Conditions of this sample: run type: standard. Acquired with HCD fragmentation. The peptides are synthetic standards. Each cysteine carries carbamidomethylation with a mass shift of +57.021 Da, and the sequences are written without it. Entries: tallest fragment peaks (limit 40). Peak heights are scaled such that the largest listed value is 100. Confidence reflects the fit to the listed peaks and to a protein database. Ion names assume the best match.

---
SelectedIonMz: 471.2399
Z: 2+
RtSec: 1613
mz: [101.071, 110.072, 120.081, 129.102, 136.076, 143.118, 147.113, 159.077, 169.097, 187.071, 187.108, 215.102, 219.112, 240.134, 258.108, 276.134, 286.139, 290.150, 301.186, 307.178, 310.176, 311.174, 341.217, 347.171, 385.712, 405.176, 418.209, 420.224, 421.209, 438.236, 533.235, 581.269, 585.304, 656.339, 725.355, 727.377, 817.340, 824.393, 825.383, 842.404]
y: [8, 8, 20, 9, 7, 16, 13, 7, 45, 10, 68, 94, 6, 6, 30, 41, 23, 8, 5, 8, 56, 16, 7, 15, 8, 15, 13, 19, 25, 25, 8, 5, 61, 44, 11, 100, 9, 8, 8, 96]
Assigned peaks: 147.113 [y1 +K] | 310.176 [y2 +Y] | 438.236 [y3 +Q] | 585.304 [y4 +F] | 656.339 [y5 +A] | 727.377 [y6 +A] | 842.404 [y7 +D] | 215.102 [b2 +VD] | 286.139 [b3 +A] | 129.102 [y1-H2O] | 420.224 [y3-H2O] | 421.209 [y3-NH3] | 824.393 [y7-H2O] | 825.383 [y7-NH3] | 187.108 [a2] | 159.077 [DA-CO internal] | 187.071 [DA internal] | 219.112 [AF internal] | 258.108 [DAA internal] | 276.134 [FQ internal] | 290.150 [AAF internal] | 347.171 [AFQ internal] | 405.176 [DAAF internal] | 418.209 [AAFQ internal] | 101.071 [immonium Q] | 120.081 [immonium F] | 136.076 [immonium Y]
First choice: VDAAFQYK
Certainty: very strong
Not ruled out: none found
PTMs: none | Precursor mass error: -0.2 ppm | Intensity explained: 85% | Precursor neutral mass: 940.465 Da | Residues the ladder does not order: none